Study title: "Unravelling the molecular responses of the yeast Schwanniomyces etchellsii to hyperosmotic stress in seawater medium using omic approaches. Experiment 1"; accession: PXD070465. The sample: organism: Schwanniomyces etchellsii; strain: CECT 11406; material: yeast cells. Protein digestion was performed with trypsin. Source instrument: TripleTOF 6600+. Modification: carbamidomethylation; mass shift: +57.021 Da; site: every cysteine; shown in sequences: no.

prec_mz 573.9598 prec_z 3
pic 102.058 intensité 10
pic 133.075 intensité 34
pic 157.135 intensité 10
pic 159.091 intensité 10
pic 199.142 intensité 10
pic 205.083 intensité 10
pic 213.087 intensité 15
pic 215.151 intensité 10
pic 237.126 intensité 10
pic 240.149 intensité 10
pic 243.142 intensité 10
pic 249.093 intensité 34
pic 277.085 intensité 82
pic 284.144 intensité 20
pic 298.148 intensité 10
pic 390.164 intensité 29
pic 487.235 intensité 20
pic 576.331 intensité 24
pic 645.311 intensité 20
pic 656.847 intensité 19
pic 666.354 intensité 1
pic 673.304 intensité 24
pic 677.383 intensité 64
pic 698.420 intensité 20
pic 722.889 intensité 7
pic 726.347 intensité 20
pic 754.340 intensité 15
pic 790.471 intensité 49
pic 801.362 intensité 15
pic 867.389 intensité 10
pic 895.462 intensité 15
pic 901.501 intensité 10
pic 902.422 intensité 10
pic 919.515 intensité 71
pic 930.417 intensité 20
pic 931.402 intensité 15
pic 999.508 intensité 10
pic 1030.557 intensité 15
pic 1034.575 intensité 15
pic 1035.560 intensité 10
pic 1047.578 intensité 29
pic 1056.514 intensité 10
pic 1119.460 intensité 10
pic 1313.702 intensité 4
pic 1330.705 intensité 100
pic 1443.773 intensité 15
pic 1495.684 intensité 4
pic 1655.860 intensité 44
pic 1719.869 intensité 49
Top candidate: M(ox)ELPWQELTTAEKK
Estimated probability: 99%
Modifications: oxidation on M1 | Mass error: +1.5 ppm | Matched intensity: 65% | Cleavages seen: 7 of 13 | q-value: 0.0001 | Residues whose order the peaks leave open: M1-E2, P4-W5, T10-K14
Ion assignments: 159.09: imm(W), 213.09: b2-CH4SO, 249.09: a2, 277.09: b2, 390.16: b3, 576.33: y5, 645.31: a5, 656.85: y11-H2O²⁺, 673.30: b5, 677.38: y6, 790.47: y7, 801.36: b6, 901.50: y8-H2O, 919.52: y8, 930.42: b7, 1030.56: y9-NH3, 1047.58: y9, 1330.71: y11, 1443.77: y12, 1719.87: prec